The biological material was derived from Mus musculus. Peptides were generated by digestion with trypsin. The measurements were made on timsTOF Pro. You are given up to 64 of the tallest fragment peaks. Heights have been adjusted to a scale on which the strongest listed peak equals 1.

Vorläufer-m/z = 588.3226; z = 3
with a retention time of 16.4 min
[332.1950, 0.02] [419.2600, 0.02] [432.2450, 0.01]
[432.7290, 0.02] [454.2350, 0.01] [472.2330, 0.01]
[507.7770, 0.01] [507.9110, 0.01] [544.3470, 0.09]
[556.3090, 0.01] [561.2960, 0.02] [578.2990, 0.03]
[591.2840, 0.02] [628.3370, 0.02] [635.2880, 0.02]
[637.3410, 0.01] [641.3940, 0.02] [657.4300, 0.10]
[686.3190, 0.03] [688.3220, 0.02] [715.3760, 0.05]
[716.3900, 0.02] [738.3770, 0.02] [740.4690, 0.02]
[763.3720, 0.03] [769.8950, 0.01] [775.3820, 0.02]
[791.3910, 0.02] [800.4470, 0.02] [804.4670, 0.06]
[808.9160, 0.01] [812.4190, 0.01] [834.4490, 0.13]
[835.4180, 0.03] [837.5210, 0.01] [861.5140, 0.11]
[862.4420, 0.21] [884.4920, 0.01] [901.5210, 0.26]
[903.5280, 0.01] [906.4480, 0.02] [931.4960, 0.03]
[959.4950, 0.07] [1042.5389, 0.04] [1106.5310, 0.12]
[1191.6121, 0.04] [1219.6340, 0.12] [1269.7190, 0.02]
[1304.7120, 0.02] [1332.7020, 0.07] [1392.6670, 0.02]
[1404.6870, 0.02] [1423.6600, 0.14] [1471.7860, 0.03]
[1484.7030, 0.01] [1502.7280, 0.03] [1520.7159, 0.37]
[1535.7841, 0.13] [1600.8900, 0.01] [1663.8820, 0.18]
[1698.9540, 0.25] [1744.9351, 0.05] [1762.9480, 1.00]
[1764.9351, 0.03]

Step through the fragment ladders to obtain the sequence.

For precursor m/z 588.3226 and charge 3+: neutral mass 1761.946 Da.

y series, reading in from the C-terminus, initial value water plus a proton (19.018):
y? 332.1950: +313.1772 = a stretch that the mass alone does not identify
y? 544.3470: +212.1520 = possibly L/I + V (order not shown)
y? 657.4300: +113.0830 = L/I
y? 804.4670: +147.0370 = M(+15.99)
y? 901.5210: +97.0540 = P
y? 1535.7841: +634.2631 = a stretch that the mass alone does not identify
y? 1663.8820: +128.0979 = K
Gap from the last y ion to MH+: 99.07 = V

b series from the N-terminal end, starting value H+ (1.007):
b? 628.3370: +627.3297 = a stretch that the mass alone does not identify
b? 715.3760: +87.0390 = S
b? 862.4420: +147.0660 = F
b? 959.4950: +97.0530 = P
b? 1106.5310: +147.0360 = M(+15.99)
b? 1332.7020: +226.1710 = tentatively L/I + L/I

Between the cleavages of b 628.3370 and y 1535.7841, by the precursor mass: 400.16 = a stretch that the mass alone does not identify
Between the cleavages of b 1332.7020 and y 544.3470, by the precursor mass: 113.09 = L/I
Between the cleavages of b 1332.7020 and y 332.1950, by the precursor mass: 99.06 = V

Putting the steps together: VK(400.16 Da)SFPM(ox)LLV(313.1772 Da). This is not a full sequence. Each L may be isoleucine.

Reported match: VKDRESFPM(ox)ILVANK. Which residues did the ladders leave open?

DRE weighs 400.171, for the gap of 400.16.
ANK weighs 313.175, for the gap of 313.1772.
Calculated mass 1761.945 Da; observed 1761.946 Da.

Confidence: 0.99
Fragment annotation: 1762.9480: prec; 901.5210: y8; 862.4420: b7; 1663.8820: y14; 834.4490: a7; 1535.7841: y13; 1106.5310: b9; 657.4300: y6; 544.3470: y5; 1332.7020: b11; 959.4950: b8; 804.4670: y7; 715.3760: b6; 1042.5389: b9-CH4SO; 1471.7860: y13-CH4SO; 931.4960: a8; 740.4690: y7-CH4SO; 1304.7120: a11; 628.3370: b5; 716.3900: b12²⁺; 332.1950: y3; 837.5210: y8-CH4SO; 884.4920: y8-NH3